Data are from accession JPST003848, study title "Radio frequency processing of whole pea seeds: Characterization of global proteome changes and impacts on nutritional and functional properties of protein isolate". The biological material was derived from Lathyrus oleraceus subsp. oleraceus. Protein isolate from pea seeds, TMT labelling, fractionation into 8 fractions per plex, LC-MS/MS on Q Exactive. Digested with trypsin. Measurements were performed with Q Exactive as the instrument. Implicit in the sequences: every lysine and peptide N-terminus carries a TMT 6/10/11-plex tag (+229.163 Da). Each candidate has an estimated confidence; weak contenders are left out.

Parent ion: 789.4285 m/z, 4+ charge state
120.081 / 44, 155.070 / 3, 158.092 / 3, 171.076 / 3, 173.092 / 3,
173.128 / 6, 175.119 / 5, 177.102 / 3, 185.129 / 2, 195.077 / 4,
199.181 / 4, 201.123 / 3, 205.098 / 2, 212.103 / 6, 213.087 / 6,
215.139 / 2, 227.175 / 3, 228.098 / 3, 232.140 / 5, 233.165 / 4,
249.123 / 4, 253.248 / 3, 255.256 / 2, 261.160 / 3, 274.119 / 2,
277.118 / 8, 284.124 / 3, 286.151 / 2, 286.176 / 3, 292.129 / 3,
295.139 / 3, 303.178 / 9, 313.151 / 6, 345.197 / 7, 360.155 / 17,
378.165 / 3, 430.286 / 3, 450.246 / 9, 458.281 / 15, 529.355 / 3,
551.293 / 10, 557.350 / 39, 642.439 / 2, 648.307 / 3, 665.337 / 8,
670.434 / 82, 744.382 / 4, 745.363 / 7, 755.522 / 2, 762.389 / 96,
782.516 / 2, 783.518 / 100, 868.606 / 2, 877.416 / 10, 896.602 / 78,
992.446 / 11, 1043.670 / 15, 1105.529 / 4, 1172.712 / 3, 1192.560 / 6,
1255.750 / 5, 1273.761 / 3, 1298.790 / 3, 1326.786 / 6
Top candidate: DLVLLLFETALLTSGFSLDDPNTFAGR
Reliability: firm, 99%
Next best: n/a
PTMs: only the fixed ones
Elemental formula: C142[13C]4H229N32[15N]O44
Matched intensity: 96%
Bond coverage: 20 of 26
Source protein: Heat shock protein 83 (KIW84_033455, A0A9D4Y1D3)
Taxon: Pisum sativum
Neutral mass: 3153.685 Da
Stretches of unproven order: A10-F16
Identified fragments:
- 175.119: y_1
- 232.140: y_2
- 303.178: y_3
- 450.246: y_4
- 551.293: y_5
- 665.337: y_6
- 762.389: y_7
- 877.416: y_8
- 992.446: y_9
- 1105.529: y_10
- 1192.560: y_11
- 345.197: b_1
- 458.281: b_2
- 557.350: b_3
- 670.434: b_4
- 783.518: b_5
- 896.602: b_6
- 1043.670: b_7
- 1172.712: b_8
- 1273.761: b_9
- 158.092: y_1-NH3
- 286.151: y_3-NH3
- 648.307: y_6-NH3
- 744.382: y_7-H2O
- 745.363: y_7-NH3
- 1255.750: b_9-H2O
- 1326.786: b_10-H2O
- 430.286: a_2
- 529.355: a_3
- 642.439: a_4
- 755.522: a_5
- 868.606: a_6
- 173.092: TA internal
- 173.128: SL-CO internal
- 177.102: GF-CO internal
- 185.129: AL internal
- 199.181: LL-CO internal
- 201.123: SL internal
- 205.098: GF internal
- 212.103: PN internal
- 213.087: DP internal
- 215.139: LT internal
- 227.175: LL internal
- 233.165: LF-CO internal
- 249.123: TF internal
- 261.160: LF internal
- 274.119: SGF-H2O internal
- 277.118: FE internal
- 286.176: TAL internal
- 292.129: SGF internal
- 295.139: PNT-H2O internal
- 313.151: PNT internal
- 360.155: FET-H2O internal
- 378.165: FET internal
- 120.081: immonium F